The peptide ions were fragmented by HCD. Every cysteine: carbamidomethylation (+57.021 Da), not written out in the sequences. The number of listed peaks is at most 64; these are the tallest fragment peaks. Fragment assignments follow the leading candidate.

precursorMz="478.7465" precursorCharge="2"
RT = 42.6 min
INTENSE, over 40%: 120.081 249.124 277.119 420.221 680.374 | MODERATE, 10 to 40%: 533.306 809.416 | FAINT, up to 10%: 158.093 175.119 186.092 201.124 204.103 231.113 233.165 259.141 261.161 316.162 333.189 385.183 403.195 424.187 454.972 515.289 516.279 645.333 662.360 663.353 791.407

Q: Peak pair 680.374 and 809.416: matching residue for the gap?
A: A residue mass of 129.043, that of glutamate (E), matches the observed gap of 129.042.

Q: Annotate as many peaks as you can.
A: 680.374 y6, 249.124 a2, 120.081 immonium F, 420.221 y4, 277.119 b2, 533.306 y5, 809.416 y7, 233.165 internal FI-CO, 333.189 y3, 424.187 b3, 175.119 y1, 403.195 y4-NH3, 791.407 y7-H2O, 261.161 internal FI, 663.353 y6-NH3, 662.360 y6-H2O, 316.162 y3-NH3, 158.093 y1-NH3, 259.141 y2-NH3, 516.279 y5-NH3, 201.124 internal IS

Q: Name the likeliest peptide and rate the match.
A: {"FEFISGTR": "confident, 99%"}

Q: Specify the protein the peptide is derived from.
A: Bifunctional 3'-phosphoadenosine 5'-phosphosulfate synthase 1 (PAPSS1, O43252), residues 583 to 590.